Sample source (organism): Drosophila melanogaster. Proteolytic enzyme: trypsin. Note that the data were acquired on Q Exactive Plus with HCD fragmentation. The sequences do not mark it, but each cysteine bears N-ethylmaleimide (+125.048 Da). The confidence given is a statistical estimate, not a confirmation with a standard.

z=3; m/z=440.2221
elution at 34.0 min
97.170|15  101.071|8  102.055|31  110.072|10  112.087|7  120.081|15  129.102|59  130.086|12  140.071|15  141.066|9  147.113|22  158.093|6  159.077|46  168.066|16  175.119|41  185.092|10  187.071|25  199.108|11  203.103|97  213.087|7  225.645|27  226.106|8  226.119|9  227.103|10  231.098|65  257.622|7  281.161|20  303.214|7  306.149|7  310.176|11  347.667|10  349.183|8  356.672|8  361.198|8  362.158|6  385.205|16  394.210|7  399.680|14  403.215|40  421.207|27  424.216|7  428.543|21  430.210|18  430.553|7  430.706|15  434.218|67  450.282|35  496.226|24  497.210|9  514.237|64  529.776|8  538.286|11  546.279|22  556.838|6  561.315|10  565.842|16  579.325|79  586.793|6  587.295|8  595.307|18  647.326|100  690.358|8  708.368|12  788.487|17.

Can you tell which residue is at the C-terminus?
Arginine, written R.

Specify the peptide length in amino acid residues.
The peptide has 10 residues.

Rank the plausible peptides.
[Acetyl]-SNRNPEEFKR 0.90

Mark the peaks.
| m/z | ion |
|---|---|
| 102.055 | a1 |
| 112.087 | Imm-R-NH3 |
| 120.081 | Imm-F |
| 158.093 | y1-NH3 |
| 175.119 | y1 |
| 199.108 | int. PE-CO |
| 225.645 | y3²⁺ |
| 227.103 | int. PE |
| 257.622 | b4²⁺ |
| 281.161 | y4-H2O²⁺ |
| 303.214 | y2 |
| 306.149 | b5²⁺ |
| 362.158 | b6-NH3²⁺ |
| 394.210 | y6-H2O²⁺ |
| 403.215 | y6²⁺ |
| 434.218 | p-H2O³⁺ |
| 450.282 | y3 |
| 496.226 | b4-H2O |
| 497.210 | b4-NH3 |
| 514.237 | b4 |
| 529.776 | y8-NH3²⁺ |
| 538.286 | y8²⁺ |
| 561.315 | y4-H2O |
| 579.325 | y4 |
| 586.793 | y9-NH3²⁺ |
| 587.295 | y9-NH3²⁺ 13C |
| 595.307 | y9²⁺ |
| 690.358 | y5-H2O |
| 708.368 | y5 |

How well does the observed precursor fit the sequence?
Taking 440.2215 as the calculated m/z, the error equals +1.4 ppm.

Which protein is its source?
Nucleoprotein TPR (Mgtor, A1Z8P9), residues 1354 to 1363.